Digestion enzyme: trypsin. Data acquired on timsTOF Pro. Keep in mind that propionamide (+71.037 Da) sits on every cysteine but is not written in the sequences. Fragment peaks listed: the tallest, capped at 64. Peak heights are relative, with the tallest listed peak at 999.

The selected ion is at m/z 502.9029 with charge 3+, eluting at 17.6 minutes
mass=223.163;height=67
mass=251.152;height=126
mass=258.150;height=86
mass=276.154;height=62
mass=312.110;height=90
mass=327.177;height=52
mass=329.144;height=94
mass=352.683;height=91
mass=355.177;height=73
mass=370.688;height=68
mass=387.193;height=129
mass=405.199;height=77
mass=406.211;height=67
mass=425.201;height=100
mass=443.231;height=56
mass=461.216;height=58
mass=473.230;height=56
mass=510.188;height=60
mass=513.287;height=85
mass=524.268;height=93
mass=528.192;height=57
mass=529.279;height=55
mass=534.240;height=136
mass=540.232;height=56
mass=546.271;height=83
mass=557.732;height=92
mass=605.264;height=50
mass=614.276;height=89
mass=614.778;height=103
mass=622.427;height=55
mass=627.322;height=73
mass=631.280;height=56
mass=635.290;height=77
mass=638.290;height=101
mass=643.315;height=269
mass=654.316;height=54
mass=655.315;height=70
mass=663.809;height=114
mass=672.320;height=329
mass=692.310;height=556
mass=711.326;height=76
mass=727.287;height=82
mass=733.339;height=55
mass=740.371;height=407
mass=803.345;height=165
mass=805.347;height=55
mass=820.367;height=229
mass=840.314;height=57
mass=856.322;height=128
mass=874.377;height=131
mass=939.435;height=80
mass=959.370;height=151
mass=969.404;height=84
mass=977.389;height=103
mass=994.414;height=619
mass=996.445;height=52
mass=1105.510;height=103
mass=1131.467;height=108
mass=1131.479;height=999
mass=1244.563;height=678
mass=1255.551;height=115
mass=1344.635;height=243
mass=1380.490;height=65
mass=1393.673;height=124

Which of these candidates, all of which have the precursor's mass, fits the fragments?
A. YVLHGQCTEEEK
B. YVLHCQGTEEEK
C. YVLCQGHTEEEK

B, that is, YVLHCQGTEEEK. In terms of matched b and y ions, the counts are 9 for A, 11 for B and 7 for C.

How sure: 99%
Labelled peaks:
251.152: internal-LH
258.150: y2-H2O
276.154: y2
387.193: y3-H2O
405.199: y3
513.287: b4
524.268: internal-VLHC
534.240: y4
557.732: y9-NH3++
614.276: y10-NH3++
614.778: y10-NH3++ isotope
635.290: y5
663.809: y11-NH3++
672.320: y11++
692.310: y6
803.345: y7-NH3
820.367: y7
977.389: y8-NH3
994.414: y8
1131.479: y9
1244.563: y10